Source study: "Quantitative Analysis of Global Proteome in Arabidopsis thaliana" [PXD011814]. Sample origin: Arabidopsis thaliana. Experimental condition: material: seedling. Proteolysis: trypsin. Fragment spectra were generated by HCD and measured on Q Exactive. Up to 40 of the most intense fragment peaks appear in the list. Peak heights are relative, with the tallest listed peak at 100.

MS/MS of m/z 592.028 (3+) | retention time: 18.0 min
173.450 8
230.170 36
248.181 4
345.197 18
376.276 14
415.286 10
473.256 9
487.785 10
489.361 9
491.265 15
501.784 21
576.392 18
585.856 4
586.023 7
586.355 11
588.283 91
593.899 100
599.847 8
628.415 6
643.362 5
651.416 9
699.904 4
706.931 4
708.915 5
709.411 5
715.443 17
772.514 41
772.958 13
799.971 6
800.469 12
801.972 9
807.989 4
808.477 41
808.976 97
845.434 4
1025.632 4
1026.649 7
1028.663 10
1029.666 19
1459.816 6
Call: (tmt)-DQN(deam)GK(tmt)PVSLK(tmt)
Confidence in the match: 99%
Calculated monoisotopic mass: 1773.0605 Da | Matched intensity: 60% | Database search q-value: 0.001 | Order taken from the database: G4-K5, P6-V7
Labelled peaks: 230.170: tag ion | 345.197: b1 | 376.276: y1 | 415.286: internal-GK(tmt) | 473.256: b2 | 489.361: y2 | 501.784: b5^2+ | 576.392: y3 | 586.023: parent-18^3+ | 586.355: parent-17^3+ | 588.283: b3 | 593.899: y7^2+ | 599.847: b7^2+ | 643.362: b8^2+ | 651.416: y8^2+ | 699.904: b9^2+ | 706.931: y9-17^2+ | 715.443: y9^2+ | 772.514: y5